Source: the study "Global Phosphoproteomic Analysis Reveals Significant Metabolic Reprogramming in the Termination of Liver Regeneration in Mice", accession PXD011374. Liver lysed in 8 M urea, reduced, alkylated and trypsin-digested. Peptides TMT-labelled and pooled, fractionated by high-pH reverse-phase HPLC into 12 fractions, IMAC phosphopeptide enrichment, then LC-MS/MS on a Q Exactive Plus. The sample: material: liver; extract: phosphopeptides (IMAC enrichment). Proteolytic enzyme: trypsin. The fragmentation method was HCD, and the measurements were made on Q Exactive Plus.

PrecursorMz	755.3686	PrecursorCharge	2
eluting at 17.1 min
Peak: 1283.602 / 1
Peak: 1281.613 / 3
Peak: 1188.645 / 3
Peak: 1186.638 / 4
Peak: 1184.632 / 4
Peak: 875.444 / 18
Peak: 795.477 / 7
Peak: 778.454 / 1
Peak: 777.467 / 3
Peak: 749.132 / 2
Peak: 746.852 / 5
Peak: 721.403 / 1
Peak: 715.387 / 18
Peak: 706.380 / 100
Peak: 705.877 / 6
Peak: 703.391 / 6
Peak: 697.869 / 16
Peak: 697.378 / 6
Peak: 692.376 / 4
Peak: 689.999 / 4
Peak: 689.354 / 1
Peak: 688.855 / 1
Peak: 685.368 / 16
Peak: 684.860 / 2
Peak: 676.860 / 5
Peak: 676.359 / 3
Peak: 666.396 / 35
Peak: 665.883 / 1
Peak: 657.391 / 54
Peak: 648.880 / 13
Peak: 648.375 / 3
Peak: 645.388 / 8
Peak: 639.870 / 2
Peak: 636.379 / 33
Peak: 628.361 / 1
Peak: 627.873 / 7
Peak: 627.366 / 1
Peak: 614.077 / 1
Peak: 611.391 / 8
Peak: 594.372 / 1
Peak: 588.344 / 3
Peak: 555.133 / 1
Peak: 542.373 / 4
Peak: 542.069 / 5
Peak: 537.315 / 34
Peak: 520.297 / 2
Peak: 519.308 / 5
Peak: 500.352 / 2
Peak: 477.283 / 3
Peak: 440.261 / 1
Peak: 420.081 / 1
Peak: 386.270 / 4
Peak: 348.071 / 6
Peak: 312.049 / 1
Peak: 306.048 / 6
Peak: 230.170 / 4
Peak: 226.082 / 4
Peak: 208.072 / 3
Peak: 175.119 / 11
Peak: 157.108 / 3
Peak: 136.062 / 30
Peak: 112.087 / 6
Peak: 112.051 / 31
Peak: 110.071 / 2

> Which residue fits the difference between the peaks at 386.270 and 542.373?
A difference of 156.103 is observed; it matches arginine (R), residue mass 156.101.

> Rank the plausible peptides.
(+229.16)-RRS(+79.97)PS(+79.97)PPPAR
Estimated confidence: very high, 99%

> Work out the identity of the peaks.
| m/z | ion |
|---|---|
| 175.119 | y1 |
| 440.261 | y4 |
| 537.315 | y5 |
| 386.270 | b1 |
| 542.373 | b2 |
| 157.108 | y1-H2O |
| 703.391 | y7-H3PO4 |
| 611.391 | b3-H3PO4 |
| 875.444 | b5-H3PO4 |
| 706.380 | precursor-H3PO4++ |
| 746.852 | precursor-NH3++ |
| 112.087 | immonium R-NH3 |
| 230.170 | tag ion |

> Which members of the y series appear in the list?
y1, y4 and y5.